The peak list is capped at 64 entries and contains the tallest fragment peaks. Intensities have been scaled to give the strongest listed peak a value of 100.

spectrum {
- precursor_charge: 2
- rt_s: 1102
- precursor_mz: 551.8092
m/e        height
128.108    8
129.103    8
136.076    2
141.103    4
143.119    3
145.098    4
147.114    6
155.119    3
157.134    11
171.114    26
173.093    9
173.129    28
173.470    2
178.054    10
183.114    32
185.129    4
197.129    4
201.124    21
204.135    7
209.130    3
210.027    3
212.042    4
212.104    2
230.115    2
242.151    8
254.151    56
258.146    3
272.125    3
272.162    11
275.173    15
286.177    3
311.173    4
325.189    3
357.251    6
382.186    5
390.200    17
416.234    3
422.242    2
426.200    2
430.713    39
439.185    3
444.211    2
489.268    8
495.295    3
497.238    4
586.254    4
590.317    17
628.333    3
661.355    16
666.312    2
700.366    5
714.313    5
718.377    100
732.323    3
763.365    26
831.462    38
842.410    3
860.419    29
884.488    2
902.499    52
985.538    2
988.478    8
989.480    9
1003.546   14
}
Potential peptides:
1. VTALGATVDAGK | very strong
Formula: C47H83N13O17
Share of listed intensity explained: 67%
Backbone bonds with an ion: 11 of 11
Observed mass: 1101.604 Da
Residues the ladder does not order: none
What each peak is: 718.377 -> y8, 254.151 -> b3-H2O, 902.499 -> y10, 831.462 -> y9, 183.114 -> b2-H2O, 173.129 -> a2, 201.124 -> b2, 590.317 -> y6, 390.200 -> y4, 661.355 -> y7, 275.173 -> y3, 1003.546 -> y11, 157.134 -> AL-CO internal, 272.162 -> b3, 173.093 -> TA internal, 489.268 -> y5, 129.103 -> y1-H2O, 204.135 -> y2, 147.114 -> y1, 700.366 -> y8-H2O, 185.129 -> AL internal, 145.098 -> TA-CO internal, 286.177 -> TAL internal, 416.234 -> y9^2, 495.295 -> b6-H2O, 258.146 -> y3-NH3, 884.488 -> y10-H2O, 230.115 -> GAT internal, 985.538 -> y11-H2O, 212.104 -> GAT-H2O internal
Likely also present: IGAPPDEFQK, 2+, precursor 551.28. Ions: 171.114 -> b2, 242.151 -> b3, 422.242 -> y3, 666.312 -> y5, 763.365 -> y6, 860.419 -> y7, 988.478 -> y9

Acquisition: The sample comes from Candidatus Kuenenia stuttgartensis. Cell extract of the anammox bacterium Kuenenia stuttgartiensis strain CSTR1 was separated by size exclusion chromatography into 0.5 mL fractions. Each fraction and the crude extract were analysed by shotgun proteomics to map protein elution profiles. Conditions of this sample: run type: fraction series; strain: CSTR1; material: cell extract; extract: size exclusion fraction F4 (0.5 mL); fraction: F4. Cleaved with trypsin. Mass spectrometer Orbitrap Fusion, fragmentation HCD.